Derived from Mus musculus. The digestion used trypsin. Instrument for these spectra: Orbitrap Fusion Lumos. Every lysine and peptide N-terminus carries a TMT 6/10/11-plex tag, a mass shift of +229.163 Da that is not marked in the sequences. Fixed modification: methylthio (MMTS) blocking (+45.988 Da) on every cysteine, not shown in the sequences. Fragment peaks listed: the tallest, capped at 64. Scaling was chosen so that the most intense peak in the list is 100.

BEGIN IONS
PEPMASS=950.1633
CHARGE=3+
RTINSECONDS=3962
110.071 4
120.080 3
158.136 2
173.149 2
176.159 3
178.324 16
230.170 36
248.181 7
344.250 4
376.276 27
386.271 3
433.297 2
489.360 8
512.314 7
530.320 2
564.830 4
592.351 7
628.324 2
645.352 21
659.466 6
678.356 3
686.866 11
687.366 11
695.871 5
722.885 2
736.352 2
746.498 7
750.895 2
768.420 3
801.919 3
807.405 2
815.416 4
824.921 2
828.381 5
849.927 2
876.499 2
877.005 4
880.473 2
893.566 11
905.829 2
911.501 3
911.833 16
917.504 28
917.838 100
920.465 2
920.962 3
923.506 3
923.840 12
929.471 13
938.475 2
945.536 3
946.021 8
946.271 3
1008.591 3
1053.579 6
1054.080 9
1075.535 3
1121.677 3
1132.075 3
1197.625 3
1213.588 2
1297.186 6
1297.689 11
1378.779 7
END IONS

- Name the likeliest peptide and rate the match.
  {"RSGDGKS(ph)EDAGELDFSGLLK": "confident"}

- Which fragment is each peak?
  * 120.080 = immonium F
* 230.170 = whole tag
* 376.276 = y1
* 386.271 = b1
* 489.360 = y2
* 512.314 = b3-H2O
* 530.320 = b3
* 564.830 = b7-H3PO4++
* 628.324 = b4-NH3
* 645.352 = b4
* 659.466 = y4
* 686.866 = b9-H3PO4++
* 687.366 = b9-H3PO4++ 13C
* 746.498 = y5
* 750.895 = b11-H3PO4++
* 815.416 = b12-H3PO4++
* 893.566 = y6
* 917.504 = precursor-H3PO4+++
* 929.471 = b14-H3PO4++
* 1008.591 = y7
* 1053.579 = y16-H3PO4++
* 1054.080 = y16-H3PO4++ 13C
* 1121.677 = y8
* 1378.779 = y11

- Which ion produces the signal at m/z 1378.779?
  The ion y11 gives the peak at m/z 1378.779; it corresponds to the last 11 residues (AGELDFSGLLK), charge 1+.